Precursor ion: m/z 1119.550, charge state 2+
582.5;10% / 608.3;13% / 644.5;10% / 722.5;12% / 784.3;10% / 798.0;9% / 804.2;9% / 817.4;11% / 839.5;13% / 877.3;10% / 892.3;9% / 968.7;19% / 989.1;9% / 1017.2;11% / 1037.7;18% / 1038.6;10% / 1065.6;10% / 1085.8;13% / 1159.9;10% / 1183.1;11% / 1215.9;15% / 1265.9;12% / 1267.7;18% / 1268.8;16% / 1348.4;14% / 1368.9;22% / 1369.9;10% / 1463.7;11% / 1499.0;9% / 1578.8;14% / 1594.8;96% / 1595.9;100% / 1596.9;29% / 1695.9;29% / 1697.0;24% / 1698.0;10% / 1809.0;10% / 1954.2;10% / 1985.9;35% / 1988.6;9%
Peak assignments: y6 = 722.5 | y9 +SDL = 1037.7 | y11 +TE = 1267.7 | y12 +T = 1368.9 | y14 +PE = 1594.8 | y14^2+ = 798.0 | y15 +T = 1695.9 | y16 +L = 1809.0 | b6 = 644.5 | y15-H2O^2+ = 839.5 | y9 iso1 = 1038.6 | y11 iso1 = 1268.8 | y12 iso1 = 1369.9 | y14 iso1 = 1595.9 | y15 iso1 = 1697.0
Peptide call: WVGSLTPETTESDLTELFGR [90%]
Modified residues: none | Molecular formula: C99H152N24O35 | Calculated mass: 2237.0852 Da | Bonds covered: 7 of 19 | Measured neutral mass: 2237.085 Da | Order taken from the database: W1-S4, P7-E8, T10-E11, S12-L14, T15-R20

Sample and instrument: Source species: Arabidopsis thaliana. Digestion of the proteins employed trypsin. Spectra from LTQ Orbitrap Velos. MS2 resolution: low (0.5 m/z tolerance).